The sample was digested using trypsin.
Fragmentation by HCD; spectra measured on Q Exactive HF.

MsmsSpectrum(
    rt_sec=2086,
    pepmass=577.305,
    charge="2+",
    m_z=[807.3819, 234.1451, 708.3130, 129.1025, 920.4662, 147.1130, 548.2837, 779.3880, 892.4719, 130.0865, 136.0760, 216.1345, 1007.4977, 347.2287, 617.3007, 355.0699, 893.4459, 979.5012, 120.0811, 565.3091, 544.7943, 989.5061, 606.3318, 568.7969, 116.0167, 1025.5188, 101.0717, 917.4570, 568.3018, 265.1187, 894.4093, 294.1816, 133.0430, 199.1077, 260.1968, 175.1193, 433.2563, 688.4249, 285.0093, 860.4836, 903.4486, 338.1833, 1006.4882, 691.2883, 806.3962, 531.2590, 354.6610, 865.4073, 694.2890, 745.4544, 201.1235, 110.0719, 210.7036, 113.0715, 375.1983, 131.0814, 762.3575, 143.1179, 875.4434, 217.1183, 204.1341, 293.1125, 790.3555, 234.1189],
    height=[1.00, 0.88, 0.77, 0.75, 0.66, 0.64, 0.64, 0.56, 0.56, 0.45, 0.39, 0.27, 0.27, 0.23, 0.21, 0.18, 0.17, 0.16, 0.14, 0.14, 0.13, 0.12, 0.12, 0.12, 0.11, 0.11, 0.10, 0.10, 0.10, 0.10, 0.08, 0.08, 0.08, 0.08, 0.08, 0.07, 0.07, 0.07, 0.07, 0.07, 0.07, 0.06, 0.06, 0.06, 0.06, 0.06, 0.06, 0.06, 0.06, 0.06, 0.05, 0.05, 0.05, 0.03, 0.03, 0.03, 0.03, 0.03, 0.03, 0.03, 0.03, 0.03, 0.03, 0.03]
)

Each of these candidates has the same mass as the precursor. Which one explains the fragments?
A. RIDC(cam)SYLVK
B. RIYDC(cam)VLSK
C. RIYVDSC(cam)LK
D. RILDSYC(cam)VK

The answer is B.

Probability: 0.99
Ion assignments: {"129.1025": "y1-H2O", "130.0865": "y1-NH3", "133.0430": "immonium C(cam)", "136.0760": "immonium Y", "147.1130": "y1", "201.1235": "int LS", "216.1345": "y2-H2O", "217.1183": "y2-NH3", "234.1451": "y2", "347.2287": "y3", "354.6610": "b5²⁺", "433.2563": "b3", "531.2590": "b4-NH3", "548.2837": "b4", "568.3018": "precursor-H2O²⁺", "568.7969": "precursor-NH3²⁺", "606.3318": "y5", "691.2883": "b5-NH3", "708.3130": "b5", "779.3880": "a6", "790.3555": "b6-NH3", "807.3819": "b6", "892.4719": "a7", "903.4486": "b7-NH3", "920.4662": "b7", "979.5012": "y8-H2O", "1007.4977": "b8"}